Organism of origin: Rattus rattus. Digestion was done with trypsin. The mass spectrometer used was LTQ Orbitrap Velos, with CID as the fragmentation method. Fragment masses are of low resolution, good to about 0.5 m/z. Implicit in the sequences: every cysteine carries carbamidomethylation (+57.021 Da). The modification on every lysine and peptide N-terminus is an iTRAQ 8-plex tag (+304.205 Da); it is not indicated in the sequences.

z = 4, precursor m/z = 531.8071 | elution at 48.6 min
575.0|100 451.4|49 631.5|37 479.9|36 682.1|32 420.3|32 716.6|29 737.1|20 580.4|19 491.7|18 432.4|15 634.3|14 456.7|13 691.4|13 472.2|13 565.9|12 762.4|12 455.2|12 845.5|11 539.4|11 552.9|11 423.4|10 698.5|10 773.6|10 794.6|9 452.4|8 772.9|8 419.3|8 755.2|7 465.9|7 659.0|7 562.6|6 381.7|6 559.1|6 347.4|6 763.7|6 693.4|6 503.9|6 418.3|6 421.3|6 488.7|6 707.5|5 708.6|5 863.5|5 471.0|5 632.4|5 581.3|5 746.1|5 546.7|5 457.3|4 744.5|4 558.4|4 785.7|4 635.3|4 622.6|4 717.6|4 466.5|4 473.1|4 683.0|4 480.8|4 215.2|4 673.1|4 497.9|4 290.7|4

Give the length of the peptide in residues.
A total of 14 residues.

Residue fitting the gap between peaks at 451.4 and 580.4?
With a residue mass of 129.0, glutamate (E) matches the gap of 129.0.

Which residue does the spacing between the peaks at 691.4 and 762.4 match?
It works out to 71.0, which fits alanine (A) (residue mass 71.0).

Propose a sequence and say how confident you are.
DVDGATLARLDLEK
Probability correct: 99%

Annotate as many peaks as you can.
y(7)(2+) 575.0; y(1) 451.4; y(8)(2+) 631.5; b(7)-H2O(2+) 479.9; y(9)(2+) 682.1; b(1) 420.3; b(11)(2+) 716.6; y(11)-H2O(2+) 737.1; y(2) 580.4; b(6)(2+) 432.4; b(3) 634.3; b(4) 691.4; y(7)-H2O(2+) 565.9; b(5) 762.4; y(9)(3+) 455.2; b(6)-H2O 845.5; y(6)(2+) 539.4; y(12)-H2O(2+) 794.6; y(1) 13C 452.4; b(12)(2+) 772.9; b(10)(2+) 659.0; y(3) 693.4; b(1) 13C 421.3; b(6) 863.5; y(2) 13C 581.3; y(11)(2+) 746.1; b(3) 13C 635.3; y(2)(2+) 290.7

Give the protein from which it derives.
Alpha-internexin (Ina, P23565, Rattus norvegicus), residues 202 to 215.

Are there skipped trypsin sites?
The number of missed sites is 1: after R9.

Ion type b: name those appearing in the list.
b1, b3, b4, b5, b6, b10, b11 and b12.

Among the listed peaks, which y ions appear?
y1, y2, y3, y6, y7, y8, y9 and y11.